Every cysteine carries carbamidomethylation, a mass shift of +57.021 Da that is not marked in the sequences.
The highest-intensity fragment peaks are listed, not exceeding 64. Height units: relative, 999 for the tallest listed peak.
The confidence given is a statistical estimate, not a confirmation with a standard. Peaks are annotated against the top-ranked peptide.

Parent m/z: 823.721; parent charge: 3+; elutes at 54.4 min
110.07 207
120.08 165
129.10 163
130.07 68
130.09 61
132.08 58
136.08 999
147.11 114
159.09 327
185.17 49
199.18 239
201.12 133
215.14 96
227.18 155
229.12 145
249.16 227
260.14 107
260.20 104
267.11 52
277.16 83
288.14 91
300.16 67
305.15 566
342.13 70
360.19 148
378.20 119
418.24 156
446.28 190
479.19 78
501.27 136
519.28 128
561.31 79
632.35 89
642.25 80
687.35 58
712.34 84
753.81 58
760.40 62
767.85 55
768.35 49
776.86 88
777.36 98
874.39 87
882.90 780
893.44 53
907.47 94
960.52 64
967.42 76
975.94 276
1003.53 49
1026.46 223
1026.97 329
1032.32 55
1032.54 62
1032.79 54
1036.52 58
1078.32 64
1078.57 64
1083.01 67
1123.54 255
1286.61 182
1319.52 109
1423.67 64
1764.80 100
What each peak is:
147.11,y1
260.20,y2
446.28,y3
561.31,y4
632.35,y5
760.40,y6
907.47,y7
1036.52,y8
1123.54,y9
1286.61,y10
1423.67,y11
712.34,y11++
776.86,y12++
1764.80,y14
882.90,y14++
975.94,y15++
1026.46,y16++
1083.01,y17++
305.15,b2
418.24,b3
519.28,b4
129.10,y1-H2O
130.09,y1-NH3
767.85,y12-H2O++
768.35,y12-NH3++
874.39,y14-NH3++
967.42,y15-NH3++
501.27,b4-H2O
687.35,b5-H2O
277.16,a2
215.14,int. IT
260.14,int. TW-CO
267.11,int. EH
288.14,int. TW
342.13,int. PDE
360.19,int. YIT-H2O
378.20,int. YIT
479.19,int. PDEH
110.07,imm. H
120.08,imm. F
136.08,imm. Y
159.09,imm. W
777.36,y12++ M+1
1026.97,y16++ M+1
Putative peptide: [Acetyl]-VYITWPDEHYSEFQADWLK [confident]
Elemental formula: C118H157N25O34 | Calculated mass: 2468.1325 Da | Protein match: Gamma-butyrobetaine dioxygenase (BBOX1, O75936) | Measured neutral mass: 2468.141 Da | Residues whose order the peaks leave open: V1-Y2, P6-D7

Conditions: Origin (species): Homo sapiens. Protease used: trypsin. Fragmentation was carried out by HCD.